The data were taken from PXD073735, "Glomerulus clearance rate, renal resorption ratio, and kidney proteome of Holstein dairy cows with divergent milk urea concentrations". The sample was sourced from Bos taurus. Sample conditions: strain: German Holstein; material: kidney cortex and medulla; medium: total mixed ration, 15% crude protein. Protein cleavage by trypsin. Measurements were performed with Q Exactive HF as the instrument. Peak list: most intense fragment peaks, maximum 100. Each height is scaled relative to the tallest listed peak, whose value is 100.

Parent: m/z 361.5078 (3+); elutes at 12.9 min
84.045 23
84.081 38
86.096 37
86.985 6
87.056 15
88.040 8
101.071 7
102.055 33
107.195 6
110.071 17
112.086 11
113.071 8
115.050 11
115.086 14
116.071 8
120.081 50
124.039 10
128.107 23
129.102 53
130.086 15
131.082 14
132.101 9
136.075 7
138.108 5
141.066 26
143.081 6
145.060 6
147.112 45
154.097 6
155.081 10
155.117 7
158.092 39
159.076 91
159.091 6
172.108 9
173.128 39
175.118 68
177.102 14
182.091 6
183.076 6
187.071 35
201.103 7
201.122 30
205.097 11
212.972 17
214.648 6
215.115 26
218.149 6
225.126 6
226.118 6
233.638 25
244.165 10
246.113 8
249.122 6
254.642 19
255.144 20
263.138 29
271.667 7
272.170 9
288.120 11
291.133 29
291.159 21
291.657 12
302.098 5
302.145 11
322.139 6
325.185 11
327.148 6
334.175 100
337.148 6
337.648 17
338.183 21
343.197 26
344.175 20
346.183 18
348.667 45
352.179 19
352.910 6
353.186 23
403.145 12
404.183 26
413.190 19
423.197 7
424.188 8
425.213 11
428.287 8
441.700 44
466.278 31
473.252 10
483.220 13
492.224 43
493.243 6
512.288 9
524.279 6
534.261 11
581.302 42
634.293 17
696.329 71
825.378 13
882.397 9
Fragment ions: 84.045 (immonium E-H2O) | 84.081 (immonium K-NH3) | 88.040 (immonium D) | 102.055 (immonium E) | 112.086 (immonium R-NH3) | 136.075 (immonium Y) | 158.092 (y1-NH3) | 173.128 (a2) | 175.118 (y1) | 201.122 (b2) | 225.126 (y3-NH3 2+) | 233.638 (y3 2+) | 288.120 (int(TGE)) | 291.159 (y4 2+) | 302.098 (int(GEN(deam))) | 338.183 (y2) | 348.667 (y5 2+) | 403.145 (int(TGEN(deam))) | 404.183 (y6-H2O 2+) | 413.190 (y6 2+) | 441.700 (y7 2+) | 466.278 (y3) | 483.220 (y8-H2O 2+) | 492.224 (y8 2+) | 581.302 (y4) | 696.329 (y5) | 825.378 (y6) | 882.397 (y7)
Peptide candidates:
* VTGEN(deam)DKYR	near certain, 99%
Mods: deamidation on N5
Formula: C45H71N13O18
Calculated mass: 1081.5040 Da
Share of listed intensity explained: 39%
Backbone bonds with an ion: 8 of 8
Protein match: Fibrinogen gamma-B chain (FGG, P12799)
Position in protein: 292-300